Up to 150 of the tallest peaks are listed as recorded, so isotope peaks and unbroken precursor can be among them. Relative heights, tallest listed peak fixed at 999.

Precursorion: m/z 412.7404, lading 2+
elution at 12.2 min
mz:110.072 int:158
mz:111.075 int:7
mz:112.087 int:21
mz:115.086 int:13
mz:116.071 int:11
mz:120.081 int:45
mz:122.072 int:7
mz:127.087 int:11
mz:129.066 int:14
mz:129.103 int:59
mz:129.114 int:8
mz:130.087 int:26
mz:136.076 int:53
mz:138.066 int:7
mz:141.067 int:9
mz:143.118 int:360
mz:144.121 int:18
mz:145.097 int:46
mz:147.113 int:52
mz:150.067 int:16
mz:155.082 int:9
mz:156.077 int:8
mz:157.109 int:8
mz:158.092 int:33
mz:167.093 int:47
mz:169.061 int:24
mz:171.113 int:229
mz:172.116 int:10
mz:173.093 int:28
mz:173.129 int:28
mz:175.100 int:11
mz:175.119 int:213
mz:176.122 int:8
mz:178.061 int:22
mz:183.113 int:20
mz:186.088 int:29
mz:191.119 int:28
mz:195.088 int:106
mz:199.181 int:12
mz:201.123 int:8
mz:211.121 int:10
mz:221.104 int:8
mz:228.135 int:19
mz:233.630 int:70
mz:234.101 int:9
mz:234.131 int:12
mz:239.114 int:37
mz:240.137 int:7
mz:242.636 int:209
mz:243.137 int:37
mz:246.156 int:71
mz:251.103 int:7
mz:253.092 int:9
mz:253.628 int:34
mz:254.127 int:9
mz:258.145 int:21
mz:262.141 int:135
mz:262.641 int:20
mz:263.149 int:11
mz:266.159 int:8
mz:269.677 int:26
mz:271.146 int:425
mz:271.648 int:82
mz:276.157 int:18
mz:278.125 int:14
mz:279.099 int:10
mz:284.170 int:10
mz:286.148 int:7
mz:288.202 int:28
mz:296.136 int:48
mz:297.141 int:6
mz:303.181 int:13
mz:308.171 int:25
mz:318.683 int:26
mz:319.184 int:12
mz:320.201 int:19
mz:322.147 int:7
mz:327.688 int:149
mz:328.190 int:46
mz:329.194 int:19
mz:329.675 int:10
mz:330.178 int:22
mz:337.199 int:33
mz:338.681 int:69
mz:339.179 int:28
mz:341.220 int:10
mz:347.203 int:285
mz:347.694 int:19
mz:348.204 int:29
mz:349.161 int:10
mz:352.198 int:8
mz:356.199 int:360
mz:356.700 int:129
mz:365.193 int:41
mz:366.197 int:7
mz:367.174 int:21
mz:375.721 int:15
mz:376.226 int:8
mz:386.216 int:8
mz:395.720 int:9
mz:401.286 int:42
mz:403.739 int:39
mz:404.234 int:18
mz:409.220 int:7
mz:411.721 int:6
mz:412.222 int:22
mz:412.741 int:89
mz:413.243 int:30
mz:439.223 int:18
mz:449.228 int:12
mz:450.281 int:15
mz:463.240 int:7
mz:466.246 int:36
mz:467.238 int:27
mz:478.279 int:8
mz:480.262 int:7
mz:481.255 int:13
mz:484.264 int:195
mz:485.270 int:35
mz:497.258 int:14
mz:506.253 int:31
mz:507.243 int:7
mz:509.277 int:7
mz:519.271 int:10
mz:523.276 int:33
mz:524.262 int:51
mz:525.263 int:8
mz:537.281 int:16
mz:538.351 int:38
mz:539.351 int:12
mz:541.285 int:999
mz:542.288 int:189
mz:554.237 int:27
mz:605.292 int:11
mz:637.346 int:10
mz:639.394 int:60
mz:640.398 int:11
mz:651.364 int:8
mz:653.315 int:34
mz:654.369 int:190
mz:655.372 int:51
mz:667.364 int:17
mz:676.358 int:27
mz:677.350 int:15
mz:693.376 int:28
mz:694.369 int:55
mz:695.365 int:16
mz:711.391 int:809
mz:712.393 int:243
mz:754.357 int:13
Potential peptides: {"IGIGHTAR": "99%"}
Chemical formula: C35H61N13O10
Theoretical neutral mass: 823.4664 Da
Bond coverage: 7 of 7
Stretches of unproven order: none
Annotated peaks: immonium H (110.072), immonium H M+1 (111.075), immonium R-NH3 (112.087), immonium R (129.114), a2 (143.118), a2 M+1 (144.121), int TA-CO (145.097), int TA-H2O (155.082), y1-H2O (157.109), y1-NH3 (158.092), int GH-CO (167.093), b2 (171.113), b2 M+1 (172.116), int TA (173.093), y1 (175.119), y1 M+1 (176.122), int GH (195.088), int HT-CO (211.121), int HT-H2O (221.104), int GIG (228.135), y4-H2O^2+ (233.630), y4-H2O^2+ M+1 (234.131), int HT (239.114), y4^2+ (242.636), y4^2+ M+1 (243.137), y2 (246.156), y5-H2O^2+ (262.141), y5-H2O^2+ M+1 (262.641), y5^2+ (271.146), y5^2+ M+1 (271.648), int GHT-H2O (278.125), int GHT (296.136), int GHT M+1 (297.141), int IGH (308.171), y6-H2O^2+ (318.683), y6-H2O^2+ M+1 (319.184), y6^2+ (327.688), y6^2+ M+1 (328.190), y3-H2O (329.194), y3-NH3 (330.178), b4 (341.220), y3 (347.203), y3 M+1 (348.204), y7^2+ (356.199), y7^2+ M+1 (356.700), int GIGH (365.193), int GIGH M+1 (366.197), int GHTA (367.174), prec-H2O^2+ (403.739), int IGHT (409.220), prec^2+ (412.741), prec^2+ M+1 (413.243), a5 (450.281), y4-NH3 (467.238), b5 (478.279), y4 (484.264), y4 M+1 (485.270), y5-H2O (523.276), y5-NH3 (524.262), y5-NH3 M+1 (525.263), y5 (541.285), y5 M+1 (542.288), y6-NH3 (637.346), y6 (654.369), y6 M+1 (655.372), y7-H2O (693.376), y7-NH3 (694.369), y7 (711.391), y7 M+1 (712.393)

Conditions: Digestion was done with trypsin. The fragmentation method was HCD.